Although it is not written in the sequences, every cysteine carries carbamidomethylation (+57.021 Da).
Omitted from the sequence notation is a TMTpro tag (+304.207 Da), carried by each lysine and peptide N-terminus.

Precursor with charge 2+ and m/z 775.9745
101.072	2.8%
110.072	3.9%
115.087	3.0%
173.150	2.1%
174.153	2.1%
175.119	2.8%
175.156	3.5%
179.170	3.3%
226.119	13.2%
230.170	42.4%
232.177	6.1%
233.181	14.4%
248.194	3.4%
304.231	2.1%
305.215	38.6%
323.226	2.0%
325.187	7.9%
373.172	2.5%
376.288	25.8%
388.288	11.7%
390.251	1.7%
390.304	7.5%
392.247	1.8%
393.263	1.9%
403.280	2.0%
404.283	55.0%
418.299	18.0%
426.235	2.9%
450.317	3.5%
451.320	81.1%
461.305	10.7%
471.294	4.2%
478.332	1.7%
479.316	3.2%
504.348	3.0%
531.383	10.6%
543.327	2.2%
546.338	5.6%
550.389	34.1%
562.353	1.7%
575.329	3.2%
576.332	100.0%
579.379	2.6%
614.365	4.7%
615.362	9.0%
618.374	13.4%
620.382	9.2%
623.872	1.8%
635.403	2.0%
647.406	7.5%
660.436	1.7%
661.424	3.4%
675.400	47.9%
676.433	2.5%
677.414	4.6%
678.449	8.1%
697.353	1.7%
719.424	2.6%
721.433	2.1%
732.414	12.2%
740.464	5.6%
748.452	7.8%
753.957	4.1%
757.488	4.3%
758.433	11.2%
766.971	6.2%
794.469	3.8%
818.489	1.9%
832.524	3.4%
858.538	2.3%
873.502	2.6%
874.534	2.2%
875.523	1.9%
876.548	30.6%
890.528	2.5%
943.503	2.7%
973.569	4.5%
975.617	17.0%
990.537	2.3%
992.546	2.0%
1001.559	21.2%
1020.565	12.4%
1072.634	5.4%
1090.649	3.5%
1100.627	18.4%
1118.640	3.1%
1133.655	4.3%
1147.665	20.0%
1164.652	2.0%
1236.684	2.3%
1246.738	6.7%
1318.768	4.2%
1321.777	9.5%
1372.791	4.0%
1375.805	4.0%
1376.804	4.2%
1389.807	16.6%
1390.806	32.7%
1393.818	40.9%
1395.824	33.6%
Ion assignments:
mz,ion
101.072,immonium Q
226.119,int. PQ
305.215,cleaved tag
325.187,int. PQV
373.172,int. GDVT
376.288,a1
404.283,b1
426.235,int. VTPQ
451.320,y1
461.305,b2
550.389,y2
576.332,b3
647.406,a4
660.436,y3-H2O
661.424,y3-NH3
675.400,b4
678.449,y3
757.488,y4-H2O
758.433,b5-H2O
766.971,prec-H2O^2
858.538,y5-H2O
873.502,b6
876.548,y5
973.569,a7
975.617,y6
1001.559,b7
1072.634,y7-H2O
1090.649,y7
1100.627,b8
1147.665,y8
Likeliest peptide: VGDVTPQVK
Confidence: confident
Mods: only the fixed ones
Precursor error: +1.3 ppm
Backbone bonds with an ion: 7 of 8
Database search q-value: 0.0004
Observed mass: 1549.934 Da
Stretches of unproven order: T5-P6

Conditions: Recorded for this sample: organism: Homo sapiens; influenza A virus; strain: A549; material: cells; fraction: F13. enzyme=trypsin. Frag. method: HCD.